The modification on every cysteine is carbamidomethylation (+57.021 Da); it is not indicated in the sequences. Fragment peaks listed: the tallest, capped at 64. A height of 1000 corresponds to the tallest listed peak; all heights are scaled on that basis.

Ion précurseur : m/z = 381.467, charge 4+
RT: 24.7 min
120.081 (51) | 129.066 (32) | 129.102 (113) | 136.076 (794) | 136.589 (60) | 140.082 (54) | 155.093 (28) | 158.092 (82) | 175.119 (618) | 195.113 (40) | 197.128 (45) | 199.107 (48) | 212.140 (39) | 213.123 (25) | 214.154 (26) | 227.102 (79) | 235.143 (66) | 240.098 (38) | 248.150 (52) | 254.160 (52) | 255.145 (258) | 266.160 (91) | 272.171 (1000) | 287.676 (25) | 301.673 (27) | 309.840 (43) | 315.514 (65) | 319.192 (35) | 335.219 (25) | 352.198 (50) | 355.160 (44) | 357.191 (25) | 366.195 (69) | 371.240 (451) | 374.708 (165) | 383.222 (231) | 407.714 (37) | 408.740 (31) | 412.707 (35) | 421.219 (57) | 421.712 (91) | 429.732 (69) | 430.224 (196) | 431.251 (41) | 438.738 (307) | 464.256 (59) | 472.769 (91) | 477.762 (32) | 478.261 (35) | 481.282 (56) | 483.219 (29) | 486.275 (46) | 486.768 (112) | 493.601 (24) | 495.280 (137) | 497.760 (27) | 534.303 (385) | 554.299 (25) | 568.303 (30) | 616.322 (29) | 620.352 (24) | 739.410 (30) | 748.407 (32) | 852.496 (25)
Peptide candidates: {"HKKPEQQLYVPR": "very strong"}
Elemental formula: C69H111N21O18; Theoretical neutral mass: 1521.8416 Da; Residues whose order the peaks leave open: H1-K2, K3-E5
Identified fragments: 136.08 = imm(Y); 136.59 = y2^2+; 158.09 = y1-NH3; 175.12 = y1; 197.13 = internal VP; 199.11 = internal PE-CO; 227.10 = internal PE; 248.15 = b2-H2O; 254.16 = y2-H2O; 255.15 = y2-NH3; 266.16 = b2; 272.17 = y2; 301.67 = b5-H2O^2+; 355.16 = internal PEQ; 366.20 = b6-NH3^2+; 371.24 = y3; 374.71 = b6^2+; 429.73 = b7-H2O^2+; 430.22 = b7-NH3^2+; 438.74 = b7^2+; 483.22 = internal PEQQ; 486.28 = b8-H2O^2+; 486.77 = b8-NH3^2+; 495.28 = b8^2+; 534.30 = y4; 568.30 = b9-NH3^2+; 620.35 = b5; 748.41 = b6

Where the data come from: enzyme=trypsin. What were the spectra measured on? Orbitrap Fusion.